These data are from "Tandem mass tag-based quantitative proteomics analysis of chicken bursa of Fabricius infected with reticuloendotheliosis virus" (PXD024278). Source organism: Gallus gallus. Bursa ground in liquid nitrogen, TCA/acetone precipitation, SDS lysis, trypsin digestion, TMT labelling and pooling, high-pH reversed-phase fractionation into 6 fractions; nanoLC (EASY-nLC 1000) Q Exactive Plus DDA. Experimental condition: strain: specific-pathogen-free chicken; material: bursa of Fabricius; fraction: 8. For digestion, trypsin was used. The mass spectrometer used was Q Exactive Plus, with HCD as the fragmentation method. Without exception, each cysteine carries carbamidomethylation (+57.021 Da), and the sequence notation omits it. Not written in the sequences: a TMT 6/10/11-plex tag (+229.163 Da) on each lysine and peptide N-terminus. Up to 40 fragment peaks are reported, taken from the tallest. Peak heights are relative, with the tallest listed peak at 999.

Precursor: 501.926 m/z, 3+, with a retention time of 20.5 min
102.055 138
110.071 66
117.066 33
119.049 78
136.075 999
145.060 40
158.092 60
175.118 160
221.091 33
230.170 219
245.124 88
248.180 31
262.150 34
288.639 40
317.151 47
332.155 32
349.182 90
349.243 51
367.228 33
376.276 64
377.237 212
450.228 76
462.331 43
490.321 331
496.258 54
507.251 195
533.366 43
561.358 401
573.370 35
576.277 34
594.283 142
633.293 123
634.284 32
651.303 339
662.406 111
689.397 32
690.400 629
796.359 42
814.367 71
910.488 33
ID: FLAEYGSGTSSR (0.99)
Chemical formula: C63[13C]4H103N16[15N]O22
Explained intensity: 92%
Bonds covered: 11 of 11
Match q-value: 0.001
Precursor neutral mass: 1502.756 Da
Order taken from the database: none
Peak identities:
175.12 y1
262.15 y2
349.18 y3
450.23 y4
507.25 y5
594.28 y6
651.30 y7
814.37 y8
377.24 b1
490.32 b2
561.36 b3
690.40 b4
910.49 b6
158.09 y1-NH3
245.12 y2-NH3
332.16 y3-NH3
576.28 y6-H2O
288.64 y6-H2O++
633.29 y7-H2O
317.15 y7-H2O++
796.36 y8-H2O
349.24 a1
462.33 a2
533.37 a3
662.41 a4
117.07 internal GS-CO
145.06 internal GS
221.09 internal YG
102.06 Imm-E
136.08 Imm-Y
230.17 tag ion